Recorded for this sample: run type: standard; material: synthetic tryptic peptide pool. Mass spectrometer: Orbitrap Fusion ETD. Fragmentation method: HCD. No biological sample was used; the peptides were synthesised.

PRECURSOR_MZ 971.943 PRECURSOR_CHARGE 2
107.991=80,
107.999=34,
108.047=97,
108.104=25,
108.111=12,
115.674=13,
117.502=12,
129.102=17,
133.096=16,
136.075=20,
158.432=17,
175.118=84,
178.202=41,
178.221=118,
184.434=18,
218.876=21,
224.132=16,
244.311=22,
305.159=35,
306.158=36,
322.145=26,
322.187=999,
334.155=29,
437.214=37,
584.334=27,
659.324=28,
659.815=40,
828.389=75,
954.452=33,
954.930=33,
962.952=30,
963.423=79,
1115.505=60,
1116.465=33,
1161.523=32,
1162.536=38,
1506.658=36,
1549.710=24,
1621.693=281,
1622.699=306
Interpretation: WFYERFGEYVEDFR, 99%
PTMs: none
Molecular formula: C94H119N21O25
Calculated mass: 1941.8686 Da
Explained intensity: 72%
Cleavages seen: 6 of 13
Precursor neutral mass: 1941.871 Da
Peak assignments:
107.991=80 "none",
107.999=34 "none",
108.047=97 "none",
108.104=25 "none",
108.111=12 "none",
115.674=13 "none",
117.502=12 "none",
129.102=17 "none",
133.096=16 "none",
136.075=20 "immonium Y",
158.432=17 "none",
175.118=84 "y1",
178.202=41 "none",
178.221=118 "none",
184.434=18 "none",
218.876=21 "none",
224.132=16 "none",
244.311=22 "none",
305.159=35 "y2-NH3",
306.158=36 "a2",
322.145=26 "none",
322.187=999 "y2",
334.155=29 "b2",
437.214=37 "y3",
584.334=27 "none",
659.324=28 "none",
659.815=40 "none",
828.389=75 "y6",
954.452=33 "none",
954.930=33 "none",
962.952=30 "none",
963.423=79 "p-NH3 2+",
1115.505=60 "b8",
1116.465=33 "none",
1161.523=32 "y9",
1162.536=38 "y9 M+1",
1506.658=36 "b11",
1549.710=24 "none",
1621.693=281 "b12",
1622.699=306 "b12 M+1"